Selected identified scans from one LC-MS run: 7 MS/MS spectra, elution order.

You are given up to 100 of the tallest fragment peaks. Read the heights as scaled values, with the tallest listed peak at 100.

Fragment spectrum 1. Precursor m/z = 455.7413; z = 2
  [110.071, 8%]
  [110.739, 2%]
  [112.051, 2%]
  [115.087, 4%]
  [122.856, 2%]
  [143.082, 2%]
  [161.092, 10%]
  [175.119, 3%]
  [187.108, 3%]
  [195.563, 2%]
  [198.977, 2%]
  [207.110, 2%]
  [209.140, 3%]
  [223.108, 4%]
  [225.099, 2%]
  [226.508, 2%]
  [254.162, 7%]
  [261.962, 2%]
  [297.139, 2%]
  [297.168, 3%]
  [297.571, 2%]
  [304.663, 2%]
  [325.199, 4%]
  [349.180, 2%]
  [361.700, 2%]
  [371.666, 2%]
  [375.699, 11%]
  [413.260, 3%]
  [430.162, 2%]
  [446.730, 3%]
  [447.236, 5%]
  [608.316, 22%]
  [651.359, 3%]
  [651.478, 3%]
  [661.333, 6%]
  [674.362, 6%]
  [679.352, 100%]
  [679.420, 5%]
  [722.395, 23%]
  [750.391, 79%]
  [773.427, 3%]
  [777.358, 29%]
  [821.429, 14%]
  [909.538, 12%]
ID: RPAPGEAAAA, very strong
Calculated mass: 909.4668 Da | Share of listed intensity explained: 68% | Organism: Homo sapiens | Neutral mass: 909.468 Da
Labelled peaks:
161.092 → y2+
254.162 → b2+
325.199 → b3+
608.316 → b6+
304.663 → b6++
679.352 → b7+
750.391 → b8+
375.699 → b8++
821.429 → b9+
143.082 → y2-H2O+
651.359 → a7+
722.395 → a8+

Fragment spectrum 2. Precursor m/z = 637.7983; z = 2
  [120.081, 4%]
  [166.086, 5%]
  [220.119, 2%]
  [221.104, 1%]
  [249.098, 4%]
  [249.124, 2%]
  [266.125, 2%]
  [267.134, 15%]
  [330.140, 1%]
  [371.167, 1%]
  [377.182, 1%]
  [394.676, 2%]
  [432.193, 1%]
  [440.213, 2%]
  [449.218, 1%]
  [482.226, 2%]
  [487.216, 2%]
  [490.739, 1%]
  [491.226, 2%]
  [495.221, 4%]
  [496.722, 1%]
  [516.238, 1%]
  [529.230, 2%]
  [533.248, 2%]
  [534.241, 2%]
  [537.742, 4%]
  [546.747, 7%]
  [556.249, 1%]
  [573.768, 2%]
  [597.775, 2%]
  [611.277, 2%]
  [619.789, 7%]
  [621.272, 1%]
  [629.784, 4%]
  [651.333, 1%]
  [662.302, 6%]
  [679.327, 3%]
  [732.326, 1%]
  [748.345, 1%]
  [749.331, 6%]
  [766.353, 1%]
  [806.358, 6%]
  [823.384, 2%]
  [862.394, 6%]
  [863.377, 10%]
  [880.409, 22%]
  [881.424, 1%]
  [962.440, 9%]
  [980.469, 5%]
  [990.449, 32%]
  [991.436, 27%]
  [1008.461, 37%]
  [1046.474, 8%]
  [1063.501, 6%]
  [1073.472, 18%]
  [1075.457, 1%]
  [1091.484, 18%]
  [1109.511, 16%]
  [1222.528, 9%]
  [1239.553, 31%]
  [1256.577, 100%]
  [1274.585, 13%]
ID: QHERGASGGQTF, very strong
Calculated mass: 1273.5800 Da | Share of listed intensity explained: 50% | Organism: Homo sapiens | Neutral mass: 1273.582 Da
Labelled peaks:
166.086 → y1+
267.134 → y2+
573.768 → y11++
266.125 → b2+
679.327 → b6+
766.353 → b7+
823.384 → b8+
880.409 → b9+
1008.461 → b10+
1109.511 → b11+
249.124 → y2-H2O+
377.182 → y3-H2O+
491.226 → y5-H2O+
496.722 → y10-NH3++
249.098 → b2-NH3+
534.241 → b4-NH3+
662.302 → b6-NH3+
748.345 → b7-H2O+
749.331 → b7-NH3+
806.358 → b8-NH3+
862.394 → b9-H2O+
863.377 → b9-NH3+
432.193 → b9-NH3++
990.449 → b10-H2O+
991.436 → b10-NH3+
546.747 → b11-NH3++
651.333 → a6+
980.469 → a10+
1274.585 → precursor+
330.140 → internal SGGQ
120.081 → F immonium

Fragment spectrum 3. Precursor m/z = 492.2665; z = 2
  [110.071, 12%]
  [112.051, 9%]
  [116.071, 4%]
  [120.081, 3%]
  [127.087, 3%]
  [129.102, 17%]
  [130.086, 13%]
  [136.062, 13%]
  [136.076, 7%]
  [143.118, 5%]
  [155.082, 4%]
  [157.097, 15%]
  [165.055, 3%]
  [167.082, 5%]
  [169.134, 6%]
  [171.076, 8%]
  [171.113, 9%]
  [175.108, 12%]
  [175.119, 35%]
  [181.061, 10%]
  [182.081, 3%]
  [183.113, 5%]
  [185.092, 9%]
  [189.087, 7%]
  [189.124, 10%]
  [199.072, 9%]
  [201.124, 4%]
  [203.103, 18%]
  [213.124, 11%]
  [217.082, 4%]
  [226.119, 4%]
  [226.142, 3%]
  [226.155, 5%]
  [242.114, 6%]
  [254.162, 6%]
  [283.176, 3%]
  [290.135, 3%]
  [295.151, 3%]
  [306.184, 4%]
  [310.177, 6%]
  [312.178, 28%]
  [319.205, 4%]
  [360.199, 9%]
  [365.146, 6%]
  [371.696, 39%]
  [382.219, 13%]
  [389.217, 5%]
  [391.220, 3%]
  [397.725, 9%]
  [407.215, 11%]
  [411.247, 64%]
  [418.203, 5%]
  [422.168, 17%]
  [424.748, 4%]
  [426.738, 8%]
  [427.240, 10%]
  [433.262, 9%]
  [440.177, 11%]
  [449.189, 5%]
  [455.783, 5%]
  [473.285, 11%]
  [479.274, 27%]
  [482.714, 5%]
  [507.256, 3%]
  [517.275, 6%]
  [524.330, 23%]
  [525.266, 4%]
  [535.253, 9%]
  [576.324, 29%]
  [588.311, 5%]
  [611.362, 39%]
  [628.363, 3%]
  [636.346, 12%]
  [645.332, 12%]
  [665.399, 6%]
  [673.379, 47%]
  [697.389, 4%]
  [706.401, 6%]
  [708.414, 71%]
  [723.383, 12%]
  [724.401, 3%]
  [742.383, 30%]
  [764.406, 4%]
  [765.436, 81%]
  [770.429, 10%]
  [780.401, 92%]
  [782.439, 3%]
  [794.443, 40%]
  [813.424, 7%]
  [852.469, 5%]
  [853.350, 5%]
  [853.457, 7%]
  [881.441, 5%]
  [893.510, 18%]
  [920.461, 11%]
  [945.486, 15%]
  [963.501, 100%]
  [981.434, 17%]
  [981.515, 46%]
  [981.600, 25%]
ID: VAAPGAVGGER, strong
Calculated mass: 982.5196 Da | Share of listed intensity explained: 11% | Organism: Homo sapiens | Neutral mass: 982.518 Da
Labelled peaks:
175.119 → y1+
418.203 → y4+
517.275 → y5+
588.311 → y6+
645.332 → y7+
742.383 → y8+
371.696 → y8++
813.424 → y9+
407.215 → y9++
171.113 → b2+
143.118 → a2+
Likely interfering peptide: ESGPSIVHR (2+, m/z 491.26): b2+ 217.082, y2+ 312.178, y3+ 411.247, y4+ 524.330, y5+ 611.362, y6+ 708.414, y7+ 765.436, y8+ 852.469

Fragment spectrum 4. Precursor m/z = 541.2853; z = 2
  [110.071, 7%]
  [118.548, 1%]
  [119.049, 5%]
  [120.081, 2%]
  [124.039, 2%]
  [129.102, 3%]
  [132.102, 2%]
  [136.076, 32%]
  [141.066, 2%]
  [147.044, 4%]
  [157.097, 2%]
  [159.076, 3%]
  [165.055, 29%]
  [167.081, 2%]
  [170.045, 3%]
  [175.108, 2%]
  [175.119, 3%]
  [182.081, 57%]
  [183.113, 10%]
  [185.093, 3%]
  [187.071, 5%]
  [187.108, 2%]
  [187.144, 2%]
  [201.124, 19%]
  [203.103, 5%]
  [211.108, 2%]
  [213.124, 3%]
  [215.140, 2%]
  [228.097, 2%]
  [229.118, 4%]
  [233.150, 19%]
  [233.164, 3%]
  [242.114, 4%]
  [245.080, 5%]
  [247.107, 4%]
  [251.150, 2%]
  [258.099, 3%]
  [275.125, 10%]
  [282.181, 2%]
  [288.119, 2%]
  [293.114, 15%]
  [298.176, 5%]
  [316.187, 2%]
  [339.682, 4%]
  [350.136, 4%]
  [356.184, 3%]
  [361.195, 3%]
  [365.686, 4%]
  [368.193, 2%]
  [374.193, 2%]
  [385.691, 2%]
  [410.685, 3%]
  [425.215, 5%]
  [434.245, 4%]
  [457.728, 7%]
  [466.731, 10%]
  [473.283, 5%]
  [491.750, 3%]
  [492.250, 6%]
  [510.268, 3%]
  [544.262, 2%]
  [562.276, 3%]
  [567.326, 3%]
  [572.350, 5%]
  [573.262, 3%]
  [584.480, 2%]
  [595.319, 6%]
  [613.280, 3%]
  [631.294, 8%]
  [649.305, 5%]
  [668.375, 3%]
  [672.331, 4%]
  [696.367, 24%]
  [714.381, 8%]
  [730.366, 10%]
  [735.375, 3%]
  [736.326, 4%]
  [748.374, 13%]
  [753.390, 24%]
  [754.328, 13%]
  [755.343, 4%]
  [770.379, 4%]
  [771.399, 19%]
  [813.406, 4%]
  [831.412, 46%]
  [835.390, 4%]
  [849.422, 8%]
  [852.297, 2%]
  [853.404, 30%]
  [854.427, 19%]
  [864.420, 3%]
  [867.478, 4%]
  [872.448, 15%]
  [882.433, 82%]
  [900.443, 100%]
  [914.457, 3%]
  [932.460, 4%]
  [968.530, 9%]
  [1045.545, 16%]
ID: HHVTSSVTTL, very strong
Calculated mass: 1080.5564 Da | Share of listed intensity explained: 19% | Organism: Homo sapiens | Neutral mass: 1080.556 Da
Labelled peaks:
132.102 → y1+
233.150 → y2+
275.125 → b2+
374.193 → b3+
562.276 → b5+
649.305 → b6+
748.374 → b7+
849.422 → b8+
425.215 → b8++
215.140 → y2-H2O+
316.187 → y3-H2O+
356.184 → b3-H2O+
544.262 → b5-H2O+
631.294 → b6-H2O+
730.366 → b7-H2O+
365.686 → b7-H2O++
831.412 → b8-H2O+
932.460 → b9-H2O+
466.731 → b9-H2O++
110.071 → H immonium
Likely interfering peptide: EVVRETGEY (2+, m/z 541.26): y1+ 182.081, b2+ 229.118, b6+ 714.381, b7+ 771.399, y7+ 853.404, b8+ 900.443

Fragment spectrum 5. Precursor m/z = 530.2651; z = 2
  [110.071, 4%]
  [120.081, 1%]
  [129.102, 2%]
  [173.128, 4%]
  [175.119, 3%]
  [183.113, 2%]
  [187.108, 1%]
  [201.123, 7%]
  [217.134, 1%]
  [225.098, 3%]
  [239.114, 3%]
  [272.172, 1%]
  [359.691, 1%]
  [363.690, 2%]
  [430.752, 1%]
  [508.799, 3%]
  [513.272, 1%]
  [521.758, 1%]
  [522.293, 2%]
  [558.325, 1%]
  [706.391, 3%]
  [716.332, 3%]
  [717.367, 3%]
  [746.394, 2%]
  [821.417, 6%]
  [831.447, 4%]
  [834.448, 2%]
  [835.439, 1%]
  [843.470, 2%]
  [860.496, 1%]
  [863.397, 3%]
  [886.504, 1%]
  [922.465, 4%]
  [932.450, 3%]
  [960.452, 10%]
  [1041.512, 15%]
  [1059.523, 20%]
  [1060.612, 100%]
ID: HTDYASIPR, strong
Calculated mass: 1058.5145 Da | Share of listed intensity explained: 20% | Organism: Homo sapiens | Neutral mass: 1058.516 Da
Labelled peaks:
175.119 → y1+
272.172 → y2+
706.391 → y6+
821.417 → y7+
922.465 → y8+
239.114 → b2+
521.758 → precursor-NH3++
1059.523 → precursor+
110.071 → H immonium

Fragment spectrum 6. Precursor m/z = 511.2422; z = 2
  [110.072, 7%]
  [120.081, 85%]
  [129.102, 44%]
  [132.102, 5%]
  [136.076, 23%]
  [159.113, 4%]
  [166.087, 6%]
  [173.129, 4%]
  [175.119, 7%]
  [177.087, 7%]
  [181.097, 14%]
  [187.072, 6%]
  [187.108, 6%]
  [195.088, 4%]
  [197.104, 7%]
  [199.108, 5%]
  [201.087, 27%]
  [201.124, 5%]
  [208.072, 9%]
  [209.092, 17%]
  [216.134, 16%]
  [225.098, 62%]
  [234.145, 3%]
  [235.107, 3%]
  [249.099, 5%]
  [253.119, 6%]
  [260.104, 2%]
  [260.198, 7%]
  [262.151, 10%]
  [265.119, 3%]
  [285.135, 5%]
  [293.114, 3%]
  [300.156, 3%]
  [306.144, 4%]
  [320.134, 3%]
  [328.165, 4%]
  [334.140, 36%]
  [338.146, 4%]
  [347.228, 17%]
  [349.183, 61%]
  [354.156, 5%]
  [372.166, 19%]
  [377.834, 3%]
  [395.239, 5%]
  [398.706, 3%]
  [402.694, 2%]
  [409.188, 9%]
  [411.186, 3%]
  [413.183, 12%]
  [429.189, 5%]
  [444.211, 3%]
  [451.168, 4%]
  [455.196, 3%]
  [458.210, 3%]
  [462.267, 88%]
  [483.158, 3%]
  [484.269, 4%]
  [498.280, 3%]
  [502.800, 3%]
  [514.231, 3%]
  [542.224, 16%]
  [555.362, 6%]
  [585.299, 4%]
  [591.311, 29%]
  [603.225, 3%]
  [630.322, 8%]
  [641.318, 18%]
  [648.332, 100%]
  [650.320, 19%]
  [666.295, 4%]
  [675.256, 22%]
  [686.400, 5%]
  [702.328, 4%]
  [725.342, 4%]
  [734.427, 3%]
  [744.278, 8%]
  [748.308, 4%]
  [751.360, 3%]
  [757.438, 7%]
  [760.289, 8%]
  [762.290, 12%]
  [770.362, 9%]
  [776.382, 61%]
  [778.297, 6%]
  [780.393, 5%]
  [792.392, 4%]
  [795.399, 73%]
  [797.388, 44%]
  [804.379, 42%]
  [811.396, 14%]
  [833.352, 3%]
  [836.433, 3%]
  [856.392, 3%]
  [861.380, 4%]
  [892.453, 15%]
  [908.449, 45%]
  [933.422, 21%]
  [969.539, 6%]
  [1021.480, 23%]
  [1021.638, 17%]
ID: SHFGMDSKL, very strong
Calculated mass: 1020.4699 Da | Share of listed intensity explained: 26% | Organism: Homo sapiens | Neutral mass: 1020.470 Da
Labelled peaks:
132.102 → y1+
260.198 → y2+
347.228 → y3+
650.320 → y6+
797.388 → y7+
225.098 → b2+
372.166 → b3+
429.189 → b4+
675.256 → b6+
762.290 → b7+
354.156 → b3-H2O+
542.224 → b5-H2O+
744.278 → b7-H2O+
197.104 → a2+
1021.480 → precursor+
451.168 → internal FGMD
110.072 → H immonium
120.081 → F immonium

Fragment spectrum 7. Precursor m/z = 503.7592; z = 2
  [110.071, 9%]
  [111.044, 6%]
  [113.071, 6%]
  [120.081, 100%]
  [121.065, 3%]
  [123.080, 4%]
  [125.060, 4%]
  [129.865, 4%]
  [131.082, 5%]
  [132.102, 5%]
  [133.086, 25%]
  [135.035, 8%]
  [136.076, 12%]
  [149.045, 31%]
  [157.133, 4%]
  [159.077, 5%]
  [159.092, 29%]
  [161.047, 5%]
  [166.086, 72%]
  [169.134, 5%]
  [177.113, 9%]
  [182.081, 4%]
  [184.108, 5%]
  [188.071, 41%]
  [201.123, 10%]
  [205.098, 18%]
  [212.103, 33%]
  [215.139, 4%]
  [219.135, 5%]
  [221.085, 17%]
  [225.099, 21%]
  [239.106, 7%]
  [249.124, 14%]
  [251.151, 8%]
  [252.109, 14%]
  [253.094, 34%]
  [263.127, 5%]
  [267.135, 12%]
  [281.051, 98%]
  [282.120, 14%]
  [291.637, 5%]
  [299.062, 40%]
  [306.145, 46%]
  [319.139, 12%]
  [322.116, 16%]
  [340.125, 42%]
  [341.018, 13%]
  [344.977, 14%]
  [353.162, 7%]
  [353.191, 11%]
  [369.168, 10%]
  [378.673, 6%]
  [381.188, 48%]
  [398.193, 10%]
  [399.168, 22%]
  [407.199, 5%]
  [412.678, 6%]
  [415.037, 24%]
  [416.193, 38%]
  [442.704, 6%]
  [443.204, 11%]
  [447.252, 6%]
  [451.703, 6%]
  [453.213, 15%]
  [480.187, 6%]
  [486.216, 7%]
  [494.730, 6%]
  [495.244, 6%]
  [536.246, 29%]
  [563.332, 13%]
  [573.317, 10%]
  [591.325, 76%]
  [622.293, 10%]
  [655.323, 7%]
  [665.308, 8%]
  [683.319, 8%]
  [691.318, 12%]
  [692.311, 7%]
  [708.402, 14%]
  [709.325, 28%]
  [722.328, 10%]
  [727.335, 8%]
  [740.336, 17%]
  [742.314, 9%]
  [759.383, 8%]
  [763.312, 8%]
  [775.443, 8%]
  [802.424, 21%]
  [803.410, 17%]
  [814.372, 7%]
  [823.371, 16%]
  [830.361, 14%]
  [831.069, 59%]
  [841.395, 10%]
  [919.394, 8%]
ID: SHGVPLPNW, very strong
Calculated mass: 1005.5032 Da | Share of listed intensity explained: 22% | Organism: Homo sapiens | Neutral mass: 1005.504 Da
Labelled peaks:
205.098 → y1+
319.139 → y2+
416.193 → y3+
225.099 → b2+
282.120 → b3+
381.188 → b4+
591.325 → b6+
802.424 → b8+
399.168 → y3-NH3+
573.317 → b6-H2O+
353.191 → a4+
563.332 → a6+
495.244 → precursor-NH3++
110.071 → H immonium
159.092 → W immonium
Likely interfering peptide: DHSPVFGTF (2+, m/z 503.74): y1+ 166.086, b2+ 253.094, y2+ 267.135, b3+ 340.125, b5+ 536.246, b6+ 683.319, b7+ 740.336

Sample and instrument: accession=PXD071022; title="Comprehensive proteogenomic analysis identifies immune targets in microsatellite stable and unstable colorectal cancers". The sample under study is from Homo sapiens. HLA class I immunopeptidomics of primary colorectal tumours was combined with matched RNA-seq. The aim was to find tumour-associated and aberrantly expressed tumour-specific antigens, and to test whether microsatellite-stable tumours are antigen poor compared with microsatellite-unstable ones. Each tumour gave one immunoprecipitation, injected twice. Experimental condition: material: primary tumor tissue (colon); clinical group: colorectal adenocarcinoma; extract: HLA class I peptides (W6/32 immunoprecipitation). No enzymatic digestion preceded the measurement of these peptides. Data acquired on Orbitrap Ascend.